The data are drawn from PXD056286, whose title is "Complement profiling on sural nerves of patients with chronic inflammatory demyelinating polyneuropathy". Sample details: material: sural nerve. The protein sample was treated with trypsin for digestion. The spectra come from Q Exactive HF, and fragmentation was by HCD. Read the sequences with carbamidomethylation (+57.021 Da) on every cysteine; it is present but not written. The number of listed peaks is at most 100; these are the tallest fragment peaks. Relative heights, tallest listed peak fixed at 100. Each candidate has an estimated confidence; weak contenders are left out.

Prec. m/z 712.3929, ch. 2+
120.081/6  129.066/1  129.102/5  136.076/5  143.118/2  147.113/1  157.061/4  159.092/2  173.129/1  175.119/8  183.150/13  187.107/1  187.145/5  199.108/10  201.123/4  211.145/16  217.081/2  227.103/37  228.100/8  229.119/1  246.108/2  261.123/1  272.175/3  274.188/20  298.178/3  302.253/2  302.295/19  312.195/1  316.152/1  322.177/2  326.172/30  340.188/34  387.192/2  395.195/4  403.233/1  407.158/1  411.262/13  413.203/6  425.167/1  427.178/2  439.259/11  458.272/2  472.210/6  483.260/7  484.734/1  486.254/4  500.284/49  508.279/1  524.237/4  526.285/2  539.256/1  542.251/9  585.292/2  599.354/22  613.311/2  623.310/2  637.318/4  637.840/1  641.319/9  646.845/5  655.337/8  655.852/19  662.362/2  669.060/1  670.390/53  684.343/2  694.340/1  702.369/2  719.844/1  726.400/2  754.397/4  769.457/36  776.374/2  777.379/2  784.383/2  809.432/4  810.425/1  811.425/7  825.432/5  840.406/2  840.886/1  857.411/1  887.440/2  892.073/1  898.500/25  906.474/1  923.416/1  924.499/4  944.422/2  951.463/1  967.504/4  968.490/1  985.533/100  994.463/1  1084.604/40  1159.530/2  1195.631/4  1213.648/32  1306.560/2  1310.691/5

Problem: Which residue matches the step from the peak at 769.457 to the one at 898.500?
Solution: It works out to 129.043, which fits glutamate (E) (residue mass 129.043).

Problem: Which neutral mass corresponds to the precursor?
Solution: First m/z − 1.00728, then × 2: 1422.771 Da.

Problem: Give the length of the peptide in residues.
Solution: 13 residues in total.

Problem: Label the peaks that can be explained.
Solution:
y1 +R	175.119
y2 +V	274.188
y3 +E	403.233
y4 +P	500.284
y5 +V	599.354
y6 +A	670.390
y7 +V	769.457
y8 +E	898.500
y9 +S	985.533
y10 +V	1084.604
y11 +E	1213.648
y12 +P	1310.691
y12++	655.852
b2 +LP	211.145
b3 +E	340.188
b4 +V	439.259
b5 +S	526.285
b6 +E	655.337
b7 +V	754.397
b8 +A	825.432
b9 +V	924.499
y4-NH3	483.260
y11-H2O	1195.631
y12-H2O++	646.845
b3-H2O	322.177
b5-H2O	508.279
b6-H2O	637.318
a2	183.150
a3	312.195
a4	411.262
a7	726.400
internal VS	187.107
internal PE-CO	199.108
internal EV-CO	201.123
internal SE	217.081
internal PE	227.103
internal EV	229.119
internal EVS	316.152
internal PEV	326.172
internal PEVS	413.203
internal PEVSE	542.251
internal PEVSEV	641.319

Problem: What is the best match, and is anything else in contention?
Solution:
  LPEVSEVAVPEVR: 99%

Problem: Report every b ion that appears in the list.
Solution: b2, b3, b4, b5, b6, b7, b8 and b9.

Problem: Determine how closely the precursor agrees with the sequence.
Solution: The m/z should be 712.3932 in theory, so the error is -0.4 ppm.